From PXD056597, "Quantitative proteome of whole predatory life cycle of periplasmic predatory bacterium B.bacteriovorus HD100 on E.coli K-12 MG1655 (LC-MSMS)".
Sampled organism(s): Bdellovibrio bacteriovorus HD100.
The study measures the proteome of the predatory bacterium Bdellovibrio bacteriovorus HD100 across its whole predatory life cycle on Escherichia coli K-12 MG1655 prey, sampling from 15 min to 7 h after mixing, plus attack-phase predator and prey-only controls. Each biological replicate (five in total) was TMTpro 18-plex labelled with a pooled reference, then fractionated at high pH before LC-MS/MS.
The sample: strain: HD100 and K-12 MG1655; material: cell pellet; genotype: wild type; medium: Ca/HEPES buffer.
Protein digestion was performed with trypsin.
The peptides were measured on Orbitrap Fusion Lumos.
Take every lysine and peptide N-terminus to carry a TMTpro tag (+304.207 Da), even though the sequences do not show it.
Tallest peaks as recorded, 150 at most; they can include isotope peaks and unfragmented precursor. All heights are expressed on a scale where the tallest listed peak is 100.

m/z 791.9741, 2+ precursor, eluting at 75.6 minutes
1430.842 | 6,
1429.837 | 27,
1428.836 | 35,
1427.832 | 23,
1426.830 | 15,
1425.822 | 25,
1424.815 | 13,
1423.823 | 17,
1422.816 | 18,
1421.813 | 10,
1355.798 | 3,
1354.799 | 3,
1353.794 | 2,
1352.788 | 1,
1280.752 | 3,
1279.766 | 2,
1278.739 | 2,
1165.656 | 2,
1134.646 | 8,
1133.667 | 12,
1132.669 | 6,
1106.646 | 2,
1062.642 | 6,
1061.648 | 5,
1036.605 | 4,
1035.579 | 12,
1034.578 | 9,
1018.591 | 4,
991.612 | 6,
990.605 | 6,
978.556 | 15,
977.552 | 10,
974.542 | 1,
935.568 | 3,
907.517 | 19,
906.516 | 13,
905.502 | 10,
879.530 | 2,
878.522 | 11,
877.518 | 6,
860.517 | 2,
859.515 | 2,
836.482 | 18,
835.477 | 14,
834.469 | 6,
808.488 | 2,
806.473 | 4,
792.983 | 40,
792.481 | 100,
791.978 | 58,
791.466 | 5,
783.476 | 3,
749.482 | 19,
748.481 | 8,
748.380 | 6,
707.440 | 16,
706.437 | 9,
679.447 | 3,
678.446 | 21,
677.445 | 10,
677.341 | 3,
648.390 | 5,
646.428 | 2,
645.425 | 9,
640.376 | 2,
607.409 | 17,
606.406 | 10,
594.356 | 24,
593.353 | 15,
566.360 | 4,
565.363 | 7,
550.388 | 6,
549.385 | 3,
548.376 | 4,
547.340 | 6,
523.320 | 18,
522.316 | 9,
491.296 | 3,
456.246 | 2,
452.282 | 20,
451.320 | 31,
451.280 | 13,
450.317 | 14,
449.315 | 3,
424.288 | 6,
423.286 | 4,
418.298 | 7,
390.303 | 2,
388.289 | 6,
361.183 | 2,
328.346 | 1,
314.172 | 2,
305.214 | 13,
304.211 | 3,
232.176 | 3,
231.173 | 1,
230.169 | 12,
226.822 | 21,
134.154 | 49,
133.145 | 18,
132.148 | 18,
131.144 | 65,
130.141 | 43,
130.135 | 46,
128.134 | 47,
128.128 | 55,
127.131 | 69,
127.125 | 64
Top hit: LETWALNK 99%
Molecular formula: C61[13C]14H121N13[15N]4O19
Calculated mass: 1581.9376 Da
Precursor error: -2.5 ppm
Share of listed intensity explained: 54%
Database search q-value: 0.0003
From protein: Translocation and assembly module TamB C-terminal domain-containing protein (Bd2494, Q6MKB2)
Protein's organism: Bdellovibrio bacteriovorus
Order not shown by the fragments: none
Fragment ions: 451.320 (y1+), 565.363 (y2+), 678.446 (y3+), 749.482 (y4+), 935.568 (y5+), 1036.605 (y6+), 1165.656 (y7+), 418.298 (b1+), 547.340 (b2+), 648.390 (b3+), 834.469 (b4+), 905.502 (b5+), 1018.591 (b6+), 390.303 (a1+), 806.473 (a4+), 791.978 (precursor++), 305.214 (whole tag), 127.125 (reporter ion), 127.131 (reporter ion), 128.128 (reporter ion), 128.134 (reporter ion), 130.135 (reporter ion), 130.141 (reporter ion), 131.144 (reporter ion), 132.148 (reporter ion), 133.145 (reporter ion), 134.154 (reporter ion), 679.447 (y3+ iso1), 792.481 (precursor++ iso1), 792.983 (precursor++ iso2)